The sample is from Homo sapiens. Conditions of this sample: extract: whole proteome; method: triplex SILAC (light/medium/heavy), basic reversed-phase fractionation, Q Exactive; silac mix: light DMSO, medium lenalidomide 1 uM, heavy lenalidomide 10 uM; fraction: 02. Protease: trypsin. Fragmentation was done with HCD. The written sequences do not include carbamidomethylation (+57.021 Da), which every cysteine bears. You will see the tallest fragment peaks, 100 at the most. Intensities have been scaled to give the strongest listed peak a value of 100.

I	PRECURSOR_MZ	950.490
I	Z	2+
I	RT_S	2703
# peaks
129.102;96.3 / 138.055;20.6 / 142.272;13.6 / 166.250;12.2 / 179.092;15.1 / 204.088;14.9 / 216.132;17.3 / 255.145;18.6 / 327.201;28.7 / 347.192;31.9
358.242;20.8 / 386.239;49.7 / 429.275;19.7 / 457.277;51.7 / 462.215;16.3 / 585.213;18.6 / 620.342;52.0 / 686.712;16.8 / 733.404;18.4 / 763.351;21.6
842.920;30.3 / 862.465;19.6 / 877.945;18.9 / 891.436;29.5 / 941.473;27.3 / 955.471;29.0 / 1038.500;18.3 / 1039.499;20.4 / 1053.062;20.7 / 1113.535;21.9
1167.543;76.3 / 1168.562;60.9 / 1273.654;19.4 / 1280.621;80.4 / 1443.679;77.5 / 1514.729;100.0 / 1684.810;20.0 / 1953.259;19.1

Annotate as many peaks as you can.
129.102: y1-H2O, 216.132: b2, 255.145: b3-H2O, 347.192: y3, 358.242: a4, 386.239: b4, 457.277: b5, 462.215: y4, 620.342: b6, 763.351: y7, 842.920: y15++, 862.465: b8, 891.436: y8, 941.473: precursor-H2O++, 1038.500: y9, 1039.499: y9 iso1, 1167.543: y10, 1280.621: y11, 1443.679: y12, 1514.729: y13, 1684.810: y15

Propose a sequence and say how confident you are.
SKGIAYIEFKTEADAEK (confidence 0.99)

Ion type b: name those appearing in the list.
b2, b4, b5, b6 and b8.